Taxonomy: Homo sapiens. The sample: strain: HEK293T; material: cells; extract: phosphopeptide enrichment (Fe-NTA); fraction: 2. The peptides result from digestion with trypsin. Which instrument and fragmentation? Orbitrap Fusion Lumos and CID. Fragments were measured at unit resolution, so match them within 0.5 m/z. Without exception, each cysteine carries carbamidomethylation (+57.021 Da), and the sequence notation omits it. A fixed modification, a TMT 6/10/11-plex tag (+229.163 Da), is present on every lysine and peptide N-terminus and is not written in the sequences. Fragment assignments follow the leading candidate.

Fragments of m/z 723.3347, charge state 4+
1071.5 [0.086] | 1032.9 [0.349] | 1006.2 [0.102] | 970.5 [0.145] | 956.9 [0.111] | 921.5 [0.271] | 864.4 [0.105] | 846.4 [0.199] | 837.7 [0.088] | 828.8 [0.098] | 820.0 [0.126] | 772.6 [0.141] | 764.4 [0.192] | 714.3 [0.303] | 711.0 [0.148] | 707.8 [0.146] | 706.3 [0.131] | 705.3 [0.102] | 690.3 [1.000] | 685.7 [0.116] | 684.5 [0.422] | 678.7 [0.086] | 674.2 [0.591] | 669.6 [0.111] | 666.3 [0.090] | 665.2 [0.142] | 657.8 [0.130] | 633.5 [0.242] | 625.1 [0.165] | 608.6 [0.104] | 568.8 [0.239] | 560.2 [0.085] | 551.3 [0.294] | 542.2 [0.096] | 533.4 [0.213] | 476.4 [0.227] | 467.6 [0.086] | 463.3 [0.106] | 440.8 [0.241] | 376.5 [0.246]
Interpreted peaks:
  463.3 y2
  706.3 y4
  970.5 y14 2+
  1006.2 y15 2+
  551.3 b3
  440.8 b6 2+
  476.4 b7 2+
  568.8 b9 2+
  633.5 b10 2+
  690.3 b11 2+
  837.7 b13 2+
  764.4 y11-H3PO4 2+
  921.5 y14-H3PO4 2+
  956.9 y15-H3PO4 2+
  846.4 b14-H3PO4 2+
  533.4 b8 2+ or b3-H2O
  707.8 y10-H3PO4 2+ or y16-H2O 3+
  864.4 y13-H3PO4 2+ or y20 3+
Ranking:
#1 ALHSNQANAELT[Phospho]DDEHENESK - almost certain
Chemical formula: C110[13C]8H187N32[15N]2O48P
Precursor mass error: -3.0 ppm
Matched intensity: 51%
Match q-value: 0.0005
Protein: Centrosomal protein of 162 kDa (CEP162, Q5TB80)
Organism: Homo sapiens
Precursor neutral mass: 2889.310 Da